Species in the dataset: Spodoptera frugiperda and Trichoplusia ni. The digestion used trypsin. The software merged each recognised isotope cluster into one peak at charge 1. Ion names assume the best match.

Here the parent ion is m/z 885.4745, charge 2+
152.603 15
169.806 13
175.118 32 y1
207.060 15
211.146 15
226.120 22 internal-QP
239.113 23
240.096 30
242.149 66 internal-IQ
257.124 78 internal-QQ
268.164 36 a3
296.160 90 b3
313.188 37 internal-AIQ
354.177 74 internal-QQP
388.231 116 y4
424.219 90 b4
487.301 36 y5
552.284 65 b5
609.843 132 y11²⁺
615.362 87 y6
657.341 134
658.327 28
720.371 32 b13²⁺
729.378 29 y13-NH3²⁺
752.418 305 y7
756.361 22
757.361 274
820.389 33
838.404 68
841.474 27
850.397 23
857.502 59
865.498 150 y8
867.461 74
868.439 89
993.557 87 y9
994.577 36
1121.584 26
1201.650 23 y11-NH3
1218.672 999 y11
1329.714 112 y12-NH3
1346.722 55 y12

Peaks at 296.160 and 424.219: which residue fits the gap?
The distance between the peaks is 128.059, which fits the residue mass of glutamine (Q), 128.059.

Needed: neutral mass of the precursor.
1768.934 Da, the result of (m/z minus 1.00728) times 2.

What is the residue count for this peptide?
Its length is 16 residues.

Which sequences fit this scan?
(pyro)-QAIQQPQQIHQVGGVR (confidence 0.99)

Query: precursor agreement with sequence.
The deviation from the calculated m/z of 885.4739 is +0.7 ppm.

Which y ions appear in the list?
y1, y4, y5, y6, y7, y8, y9, y11 and y12.

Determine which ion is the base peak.
m/z 1218.672 is identified as y11, representing the last 11 residues (PQQIHQVGGVR), charge 1+.